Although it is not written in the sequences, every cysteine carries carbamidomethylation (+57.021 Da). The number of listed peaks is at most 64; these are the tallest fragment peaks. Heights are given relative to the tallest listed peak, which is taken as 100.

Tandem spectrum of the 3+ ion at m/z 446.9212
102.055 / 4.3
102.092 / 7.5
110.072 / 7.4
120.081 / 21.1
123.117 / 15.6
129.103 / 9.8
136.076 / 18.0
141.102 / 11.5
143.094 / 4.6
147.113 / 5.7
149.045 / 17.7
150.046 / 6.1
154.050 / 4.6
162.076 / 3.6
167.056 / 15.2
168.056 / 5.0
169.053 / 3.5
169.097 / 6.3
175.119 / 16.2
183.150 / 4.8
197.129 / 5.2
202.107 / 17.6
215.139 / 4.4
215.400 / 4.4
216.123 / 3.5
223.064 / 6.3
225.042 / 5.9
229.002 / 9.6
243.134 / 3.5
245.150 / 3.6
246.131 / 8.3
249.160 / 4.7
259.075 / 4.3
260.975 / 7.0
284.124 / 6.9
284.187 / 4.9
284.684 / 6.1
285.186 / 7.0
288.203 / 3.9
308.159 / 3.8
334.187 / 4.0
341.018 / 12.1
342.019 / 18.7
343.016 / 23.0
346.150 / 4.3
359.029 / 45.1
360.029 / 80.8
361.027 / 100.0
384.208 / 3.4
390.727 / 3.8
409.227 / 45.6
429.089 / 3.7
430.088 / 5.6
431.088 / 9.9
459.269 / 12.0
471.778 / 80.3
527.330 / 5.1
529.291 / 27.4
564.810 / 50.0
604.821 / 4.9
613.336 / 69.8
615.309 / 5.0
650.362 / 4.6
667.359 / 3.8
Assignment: IPADIRVDGGVAR
How sure: 99%
Chemical formula: C57H99N19O18; Monoisotopic mass: 1337.7415 Da; Precursor mass error: +0.2 ppm; Intensity explained: 34%; Bonds covered: 6 of 12; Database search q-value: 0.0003; Protein match: pyridoxal 5'-phosphate synthase (glutamine hydrolyzing) (Esi_0185_0038, D7FP46); Residues: 42-54; Protein's organism: Ectocarpus siliculosus; Order taken from the database: I5-D8, G9-A12
Fragment ions:
m/z 175.119: y1
m/z 459.269: y5
m/z 471.778: y9++
m/z 529.291: y10++
m/z 564.810: y11++
m/z 613.336: y12++
m/z 409.227: y12+++
m/z 604.821: y12-NH3++
m/z 183.150: a2
m/z 284.124: internal PAD

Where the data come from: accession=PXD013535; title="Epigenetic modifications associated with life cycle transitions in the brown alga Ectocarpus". Organism(s): Ectocarpus siliculosus. The sample: strain: Ec32; material: histones from isolated nuclei; extract: acid-extracted histones, SDS-PAGE gel band, protease digest. The protein sample was treated with trypsin for digestion. Spectra from Q Exactive HF-X, fragmentation method HCD.